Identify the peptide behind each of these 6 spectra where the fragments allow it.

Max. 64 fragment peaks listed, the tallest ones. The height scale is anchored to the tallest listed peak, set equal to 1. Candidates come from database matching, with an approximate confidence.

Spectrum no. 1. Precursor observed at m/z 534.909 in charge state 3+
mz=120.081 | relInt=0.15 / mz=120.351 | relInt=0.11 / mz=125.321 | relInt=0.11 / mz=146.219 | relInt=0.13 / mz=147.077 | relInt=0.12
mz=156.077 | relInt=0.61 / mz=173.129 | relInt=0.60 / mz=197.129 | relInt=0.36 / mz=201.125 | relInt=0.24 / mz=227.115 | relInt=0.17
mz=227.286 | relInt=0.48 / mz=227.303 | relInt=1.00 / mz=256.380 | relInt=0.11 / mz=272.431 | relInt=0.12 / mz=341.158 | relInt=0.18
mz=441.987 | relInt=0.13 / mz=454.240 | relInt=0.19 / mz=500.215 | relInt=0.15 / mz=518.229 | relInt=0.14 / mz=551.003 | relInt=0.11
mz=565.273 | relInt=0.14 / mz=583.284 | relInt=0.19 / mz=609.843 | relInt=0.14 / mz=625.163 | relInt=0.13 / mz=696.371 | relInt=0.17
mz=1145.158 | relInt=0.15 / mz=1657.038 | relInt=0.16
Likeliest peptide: SLMDAMEELELNAH
Conf.: near certain, 99%
Lower-ranked matches: nothing close
Backbone bonds with an ion: 8 of 13
Matched peaks: 156.077 -> y1; 173.129 -> a2; 201.125 -> b2; 227.115 -> y2; 341.158 -> y3; 454.240 -> y4; 500.215 -> b5-H2O; 518.229 -> b5; 565.273 -> y5-H2O; 583.284 -> y5; 696.371 -> y6

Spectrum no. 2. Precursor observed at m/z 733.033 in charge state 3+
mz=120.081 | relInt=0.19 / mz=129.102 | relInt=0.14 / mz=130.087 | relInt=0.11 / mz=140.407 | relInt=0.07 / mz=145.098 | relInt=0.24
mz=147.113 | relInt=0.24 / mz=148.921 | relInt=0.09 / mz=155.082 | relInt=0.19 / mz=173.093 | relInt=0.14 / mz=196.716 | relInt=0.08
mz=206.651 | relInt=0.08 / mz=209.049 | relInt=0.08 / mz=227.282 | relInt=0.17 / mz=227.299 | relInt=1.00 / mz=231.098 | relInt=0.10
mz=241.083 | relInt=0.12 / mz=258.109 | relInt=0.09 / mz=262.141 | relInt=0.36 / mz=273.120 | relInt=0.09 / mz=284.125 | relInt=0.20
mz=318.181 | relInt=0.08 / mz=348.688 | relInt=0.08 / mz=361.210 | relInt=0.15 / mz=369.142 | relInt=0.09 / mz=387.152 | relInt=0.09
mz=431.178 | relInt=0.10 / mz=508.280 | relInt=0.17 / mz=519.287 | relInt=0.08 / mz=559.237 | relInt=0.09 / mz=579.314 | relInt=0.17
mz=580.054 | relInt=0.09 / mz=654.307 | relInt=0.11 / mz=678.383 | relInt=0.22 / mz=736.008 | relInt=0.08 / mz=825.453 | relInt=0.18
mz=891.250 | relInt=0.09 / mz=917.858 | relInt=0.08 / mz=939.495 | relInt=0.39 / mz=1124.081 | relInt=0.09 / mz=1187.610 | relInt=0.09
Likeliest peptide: no reliable match

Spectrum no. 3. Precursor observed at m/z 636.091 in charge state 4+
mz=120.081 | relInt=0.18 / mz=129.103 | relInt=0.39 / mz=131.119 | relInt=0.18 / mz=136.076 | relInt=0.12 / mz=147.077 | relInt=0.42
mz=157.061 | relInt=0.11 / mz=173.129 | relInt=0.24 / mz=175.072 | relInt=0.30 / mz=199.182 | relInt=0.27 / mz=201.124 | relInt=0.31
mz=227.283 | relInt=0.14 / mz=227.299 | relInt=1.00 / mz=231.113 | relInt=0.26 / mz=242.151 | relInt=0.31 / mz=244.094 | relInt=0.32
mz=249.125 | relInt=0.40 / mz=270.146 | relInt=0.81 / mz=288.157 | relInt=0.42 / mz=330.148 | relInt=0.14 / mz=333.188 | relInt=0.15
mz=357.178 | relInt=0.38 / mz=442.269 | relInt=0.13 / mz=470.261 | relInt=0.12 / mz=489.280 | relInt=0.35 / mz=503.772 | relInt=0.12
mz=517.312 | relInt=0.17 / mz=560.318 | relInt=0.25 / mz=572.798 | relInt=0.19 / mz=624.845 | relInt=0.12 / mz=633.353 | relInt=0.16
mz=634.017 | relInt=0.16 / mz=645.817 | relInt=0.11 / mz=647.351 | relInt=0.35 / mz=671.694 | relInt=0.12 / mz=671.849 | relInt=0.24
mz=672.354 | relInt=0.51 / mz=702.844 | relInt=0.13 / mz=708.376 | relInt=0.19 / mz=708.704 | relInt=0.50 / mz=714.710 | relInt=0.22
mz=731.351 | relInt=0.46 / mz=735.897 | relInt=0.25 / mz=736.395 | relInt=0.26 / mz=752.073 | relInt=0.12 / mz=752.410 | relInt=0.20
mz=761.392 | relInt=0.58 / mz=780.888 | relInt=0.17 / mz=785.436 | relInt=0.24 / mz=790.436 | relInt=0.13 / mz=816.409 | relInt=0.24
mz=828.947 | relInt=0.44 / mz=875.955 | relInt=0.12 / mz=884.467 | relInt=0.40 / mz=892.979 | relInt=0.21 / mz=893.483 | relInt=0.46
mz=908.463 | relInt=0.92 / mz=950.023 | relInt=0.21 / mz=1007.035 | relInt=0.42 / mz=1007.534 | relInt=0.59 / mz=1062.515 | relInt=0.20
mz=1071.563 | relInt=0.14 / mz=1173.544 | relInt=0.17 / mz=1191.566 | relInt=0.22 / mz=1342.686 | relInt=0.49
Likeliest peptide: SSLLQDIQSVKPTHVFNSAGVTGR
Conf.: near certain, 99%
Lower-ranked matches: nothing close
Backbone bonds with an ion: 17 of 23
Matched peaks: 120.081 -> imm(F); 147.077 -> a2; 157.061 -> b2-H2O; 173.129 -> internal SL-CO; 175.072 -> b2; 201.124 -> internal SL; 242.151 -> internal LQ; 244.094 -> internal QD; 270.146 -> b3-H2O; 288.157 -> b3; 333.188 -> y3; 357.178 -> internal LQD; 442.269 -> internal SLLQ; 470.261 -> internal LLQD; 489.280 -> y5; 560.318 -> y6; 572.798 -> y11++; 633.353 -> y18+++; 647.351 -> y7; 671.694 -> y19+++; 671.849 -> y13++; 735.897 -> y14++; 736.395 -> y14++ 13C; 752.073 -> y21+++; 752.410 -> y21+++ 13C; 761.392 -> y8; 785.436 -> y15++; 828.947 -> y16++; 884.467 -> y17-NH3++; 892.979 -> y17++; 908.463 -> y9; 1007.035 -> y19++; 1007.534 -> y10; 1071.563 -> b10; 1342.686 -> y13

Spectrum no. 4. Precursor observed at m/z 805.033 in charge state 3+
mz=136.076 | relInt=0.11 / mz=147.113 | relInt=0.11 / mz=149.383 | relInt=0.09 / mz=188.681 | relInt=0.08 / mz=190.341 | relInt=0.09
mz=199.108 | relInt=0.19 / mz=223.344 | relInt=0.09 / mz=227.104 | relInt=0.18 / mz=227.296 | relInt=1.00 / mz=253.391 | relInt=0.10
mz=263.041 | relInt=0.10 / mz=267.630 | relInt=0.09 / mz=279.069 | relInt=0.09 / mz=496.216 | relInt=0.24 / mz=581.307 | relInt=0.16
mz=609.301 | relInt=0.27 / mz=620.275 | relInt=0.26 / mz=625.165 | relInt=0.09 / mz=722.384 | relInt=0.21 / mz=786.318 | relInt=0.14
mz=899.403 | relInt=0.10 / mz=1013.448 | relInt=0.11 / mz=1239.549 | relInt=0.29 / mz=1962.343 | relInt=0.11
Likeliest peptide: VH[Oxidation]DQILMYGTPENLDDFC[Methylthio]LK
Conf.: long shot, 35%
Lower-ranked matches: nothing close
Matched peaks: 136.076 -> imm(Y); 147.113 -> y1; 199.108 -> internal TP; 227.104 -> internal PE; 496.216 -> b4; 581.307 -> a5; 609.301 -> b5; 620.275 -> y10++; 722.384 -> b6; 786.318 -> y6; 899.403 -> y7; 1013.448 -> y8; 1239.549 -> y10

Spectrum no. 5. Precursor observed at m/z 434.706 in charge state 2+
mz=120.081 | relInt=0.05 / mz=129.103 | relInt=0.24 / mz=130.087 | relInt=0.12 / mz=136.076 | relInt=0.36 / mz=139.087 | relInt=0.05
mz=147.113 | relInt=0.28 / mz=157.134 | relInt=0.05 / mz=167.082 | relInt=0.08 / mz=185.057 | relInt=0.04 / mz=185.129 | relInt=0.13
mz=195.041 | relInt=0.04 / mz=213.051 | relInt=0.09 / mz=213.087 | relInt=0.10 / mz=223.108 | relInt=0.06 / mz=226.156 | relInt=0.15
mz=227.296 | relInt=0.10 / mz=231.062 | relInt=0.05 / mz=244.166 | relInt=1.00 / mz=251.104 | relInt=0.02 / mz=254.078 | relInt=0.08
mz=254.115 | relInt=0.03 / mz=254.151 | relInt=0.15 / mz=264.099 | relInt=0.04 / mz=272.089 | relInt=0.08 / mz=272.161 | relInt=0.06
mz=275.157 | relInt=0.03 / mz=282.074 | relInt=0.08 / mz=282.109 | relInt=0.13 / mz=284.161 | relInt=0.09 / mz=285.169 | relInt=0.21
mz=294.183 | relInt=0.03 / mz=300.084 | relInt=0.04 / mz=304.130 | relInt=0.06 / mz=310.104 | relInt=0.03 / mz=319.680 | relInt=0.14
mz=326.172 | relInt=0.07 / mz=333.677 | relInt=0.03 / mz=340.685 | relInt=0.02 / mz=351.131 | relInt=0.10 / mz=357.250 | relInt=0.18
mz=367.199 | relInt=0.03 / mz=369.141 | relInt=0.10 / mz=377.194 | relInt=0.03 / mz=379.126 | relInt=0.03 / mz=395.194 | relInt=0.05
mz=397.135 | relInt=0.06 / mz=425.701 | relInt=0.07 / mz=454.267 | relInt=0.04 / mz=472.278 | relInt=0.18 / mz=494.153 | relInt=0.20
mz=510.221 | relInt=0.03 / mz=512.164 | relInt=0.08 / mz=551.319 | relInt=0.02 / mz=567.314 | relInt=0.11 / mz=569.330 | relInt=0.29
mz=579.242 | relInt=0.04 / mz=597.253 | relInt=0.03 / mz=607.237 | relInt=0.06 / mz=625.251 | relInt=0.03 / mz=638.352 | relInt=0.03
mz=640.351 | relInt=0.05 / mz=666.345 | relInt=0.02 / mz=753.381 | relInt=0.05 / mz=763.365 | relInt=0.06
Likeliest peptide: DDS[Dehydrated]PDLPK
Conf.: very likely, 85%
Lower-ranked matches: DD[Dehydrated]SPDLPK (long shot, 5%)
The doubt is over which residue is modified.
Backbone bonds with an ion: 7 of 7
Matched peaks under the best match: 129.103 -> y1-H2O; 130.087 -> y1-NH3; 139.087 -> internal S[Dehydrated]P-CO; 147.113 -> y1; 167.082 -> internal S[Dehydrated]P; 185.057 -> internal DS[Dehydrated]; 213.051 -> b2-H2O; 213.087 -> internal PD; 226.156 -> y2-H2O; 231.062 -> b2; 244.166 -> y2; 264.099 -> internal DS[Dehydrated]P-H2O; 272.089 -> a3; 282.074 -> b3-H2O; 282.109 -> internal DS[Dehydrated]P; 285.169 -> y5++; 300.084 -> b3; 319.680 -> y6++; 326.172 -> internal PDL; 357.250 -> y3; 369.141 -> a4; 377.194 -> y7++; 379.126 -> b4-H2O; 395.194 -> internal S[Dehydrated]PDL; 397.135 -> b4; 425.701 -> precursor-H2O++; 454.267 -> y4-H2O; 472.278 -> y4; 494.153 -> b5-H2O; 512.164 -> b5; 551.319 -> y5-H2O; 569.330 -> y5; 597.253 -> a6; 607.237 -> b6-H2O; 625.251 -> b6; 638.352 -> y6; 753.381 -> y7

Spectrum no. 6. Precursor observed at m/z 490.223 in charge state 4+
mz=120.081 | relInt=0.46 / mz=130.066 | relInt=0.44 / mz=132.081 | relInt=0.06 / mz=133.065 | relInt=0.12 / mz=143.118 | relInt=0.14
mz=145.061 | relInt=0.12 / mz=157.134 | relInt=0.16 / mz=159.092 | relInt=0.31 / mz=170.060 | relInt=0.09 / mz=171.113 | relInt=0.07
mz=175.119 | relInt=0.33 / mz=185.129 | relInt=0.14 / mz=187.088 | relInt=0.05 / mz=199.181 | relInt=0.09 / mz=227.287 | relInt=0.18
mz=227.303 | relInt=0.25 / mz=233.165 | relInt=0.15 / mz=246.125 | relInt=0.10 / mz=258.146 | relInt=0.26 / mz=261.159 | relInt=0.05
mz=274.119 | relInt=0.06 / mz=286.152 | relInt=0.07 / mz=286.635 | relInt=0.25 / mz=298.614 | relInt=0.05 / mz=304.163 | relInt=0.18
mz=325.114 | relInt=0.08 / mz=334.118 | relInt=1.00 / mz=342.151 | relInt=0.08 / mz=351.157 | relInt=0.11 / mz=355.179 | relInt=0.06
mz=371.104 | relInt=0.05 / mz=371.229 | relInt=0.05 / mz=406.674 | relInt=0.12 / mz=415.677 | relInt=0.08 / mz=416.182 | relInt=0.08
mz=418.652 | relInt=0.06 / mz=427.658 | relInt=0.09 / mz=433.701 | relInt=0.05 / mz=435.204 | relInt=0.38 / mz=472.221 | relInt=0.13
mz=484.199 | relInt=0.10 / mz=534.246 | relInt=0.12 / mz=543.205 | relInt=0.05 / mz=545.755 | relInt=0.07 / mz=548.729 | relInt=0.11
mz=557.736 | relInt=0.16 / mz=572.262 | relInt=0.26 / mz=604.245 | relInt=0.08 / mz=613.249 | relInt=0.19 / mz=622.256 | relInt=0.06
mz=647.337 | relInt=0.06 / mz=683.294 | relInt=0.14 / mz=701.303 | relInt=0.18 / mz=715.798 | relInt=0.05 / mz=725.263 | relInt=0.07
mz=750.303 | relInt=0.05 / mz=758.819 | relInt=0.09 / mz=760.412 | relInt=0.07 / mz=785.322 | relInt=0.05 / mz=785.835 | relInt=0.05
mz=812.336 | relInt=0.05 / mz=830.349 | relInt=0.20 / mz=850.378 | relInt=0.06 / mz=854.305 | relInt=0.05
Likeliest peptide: SGLLASWEFLEEHMER, carrying an aluminium ion in place of three protons (+23.958 Da) at an undetermined site
Conf.: very likely, 90%
Lower-ranked matches: nothing close
Matched peaks: 120.081 -> imm(F); 143.118 -> internal GL-CO; 145.061 -> b2; 157.134 -> internal LA-CO; 159.092 -> imm(W); 171.113 -> internal GL; 175.119 -> y1; 185.129 -> internal LA; 233.165 -> internal FL-CO; 246.125 -> internal SW-CO; 258.146 -> b3; 261.159 -> internal FL; 274.119 -> internal SW; 286.152 -> y2-H2O; 286.635 -> y4++; 304.163 -> y2; 342.151 -> y5-H2O++; 351.157 -> y5++; 371.229 -> b4; 406.674 -> y6-H2O++; 415.677 -> y6++; 416.182 -> y6++ 13C; 435.204 -> y3; 472.221 -> y7++; 543.205 -> internal E[Cation:Al]FLE; 545.755 -> y8++; 572.262 -> y4; 613.249 -> y9-H2O++; 622.256 -> y9++; 683.294 -> y5-H2O; 701.303 -> y5; 750.303 -> y11-NH3++; 758.819 -> y11++; 785.322 -> y12-H2O++; 812.336 -> y6-H2O; 830.349 -> y6; 850.378 -> b8-H2O

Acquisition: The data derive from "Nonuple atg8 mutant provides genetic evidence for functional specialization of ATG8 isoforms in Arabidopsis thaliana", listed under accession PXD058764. The sample was obtained from Arabidopsis thaliana. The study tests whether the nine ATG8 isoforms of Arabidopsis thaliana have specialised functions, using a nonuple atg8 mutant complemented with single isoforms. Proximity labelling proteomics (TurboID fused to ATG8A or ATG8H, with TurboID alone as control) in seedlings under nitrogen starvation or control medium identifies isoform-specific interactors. Seedlings in ½ MS or nitrogen-free ½ MS overnight, 50 µM biotin 1 h; streptavidin pull-down, on-bead trypsin digestion; nanoLC C18 120 min gradient, Orbitrap Exploris 480 DDA with FAIMS (CV −45/−60/−75 V). Digestion enzyme: trypsin. Mass spectrometer: Orbitrap Exploris 480. Fragmentation method: HCD.